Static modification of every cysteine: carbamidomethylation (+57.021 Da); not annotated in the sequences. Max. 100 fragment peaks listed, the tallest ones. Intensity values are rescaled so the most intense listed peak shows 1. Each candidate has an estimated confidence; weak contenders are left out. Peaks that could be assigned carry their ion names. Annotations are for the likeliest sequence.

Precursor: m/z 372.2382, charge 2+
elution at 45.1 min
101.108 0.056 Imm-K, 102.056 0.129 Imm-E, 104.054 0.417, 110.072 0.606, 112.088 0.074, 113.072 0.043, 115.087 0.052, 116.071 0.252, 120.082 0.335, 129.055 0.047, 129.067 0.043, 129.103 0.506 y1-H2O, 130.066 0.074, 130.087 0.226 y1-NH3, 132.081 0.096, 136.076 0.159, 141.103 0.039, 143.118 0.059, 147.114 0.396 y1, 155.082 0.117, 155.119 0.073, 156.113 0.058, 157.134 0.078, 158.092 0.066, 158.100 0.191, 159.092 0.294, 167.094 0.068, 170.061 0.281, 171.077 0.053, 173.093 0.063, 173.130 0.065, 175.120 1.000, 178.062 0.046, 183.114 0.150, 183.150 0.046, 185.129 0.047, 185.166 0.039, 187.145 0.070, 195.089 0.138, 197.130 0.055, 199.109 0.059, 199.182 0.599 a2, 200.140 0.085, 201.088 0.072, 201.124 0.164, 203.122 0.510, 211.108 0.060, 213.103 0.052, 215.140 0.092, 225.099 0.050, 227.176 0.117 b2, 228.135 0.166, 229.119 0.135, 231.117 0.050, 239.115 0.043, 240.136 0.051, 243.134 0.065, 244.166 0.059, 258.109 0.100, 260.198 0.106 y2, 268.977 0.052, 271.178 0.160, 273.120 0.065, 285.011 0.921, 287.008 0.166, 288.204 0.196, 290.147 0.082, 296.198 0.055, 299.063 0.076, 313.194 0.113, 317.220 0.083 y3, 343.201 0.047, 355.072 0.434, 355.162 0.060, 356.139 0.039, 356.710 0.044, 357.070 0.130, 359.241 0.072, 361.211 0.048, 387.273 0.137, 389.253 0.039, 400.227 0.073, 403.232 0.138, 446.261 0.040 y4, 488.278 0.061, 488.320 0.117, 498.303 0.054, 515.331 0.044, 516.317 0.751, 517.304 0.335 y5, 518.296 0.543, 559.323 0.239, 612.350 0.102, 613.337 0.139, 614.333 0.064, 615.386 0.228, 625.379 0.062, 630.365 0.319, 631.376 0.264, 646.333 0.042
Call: LLAEGLK (90%)
Calculated mass: 742.4589 Da
Error: +4.0 ppm
Matched intensity: 16%
Bonds covered: 5 of 6
Protein: Septin CDC11 (CDC11, G1UB61)
Taxon: Candida albicans
Observed mass: 742.462 Da
Order not shown by the fragments: none

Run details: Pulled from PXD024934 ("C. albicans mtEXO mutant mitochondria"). Sampled organism(s): Candida albicans. The sample: material: isolated mitochondria; extract: FASP trypsin digest. Proteolysis was carried out with trypsin. MS instrument: LTQ Orbitrap Elite | fragmentation: HCD.